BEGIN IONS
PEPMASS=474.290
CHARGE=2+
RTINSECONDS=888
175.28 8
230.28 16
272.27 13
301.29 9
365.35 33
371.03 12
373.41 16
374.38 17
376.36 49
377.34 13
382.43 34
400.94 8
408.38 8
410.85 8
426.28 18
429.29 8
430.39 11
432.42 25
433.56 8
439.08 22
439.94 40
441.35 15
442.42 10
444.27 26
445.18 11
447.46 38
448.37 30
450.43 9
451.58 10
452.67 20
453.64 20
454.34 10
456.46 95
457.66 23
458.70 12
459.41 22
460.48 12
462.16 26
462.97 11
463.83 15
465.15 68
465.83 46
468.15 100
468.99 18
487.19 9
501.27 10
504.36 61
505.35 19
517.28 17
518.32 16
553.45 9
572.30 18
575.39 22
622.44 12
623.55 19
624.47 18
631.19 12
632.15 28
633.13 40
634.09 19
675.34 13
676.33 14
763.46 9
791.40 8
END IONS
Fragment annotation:
mz,ion
272.27,b3
376.36,y1
377.34,y1 M+1
382.43,y5++
426.28,b5-H2O
444.27,b5
445.18,b5 M+1
465.15,prec-H2O++
504.36,y2
505.35,y2 M+1
572.30,b6
575.39,y3
676.33,y4
763.46,y5
Top candidate: ALSTAQK[TMT6plex] (99%)
Elemental formula: C38[13C]4H75N10[15N]O13 | Calculated mass: 946.5650 Da | Intensity explained: 27% | Bonds covered: 5 of 6 | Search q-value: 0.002 | Precursor neutral mass: 946.565 Da

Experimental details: The material is from Homo sapiens. Experimental condition: material: GFP-trap pulldown from cultured cells; treatment: GFP-trap pull-down; method: TMT 10plex, high-pH fractionated, SPS-MS3, Proteome Discoverer result file. The protein sample was treated with trypsin for digestion. Tandem mass spectra were obtained by CID. The fragment scans are low resolution (about ±0.5 m/z).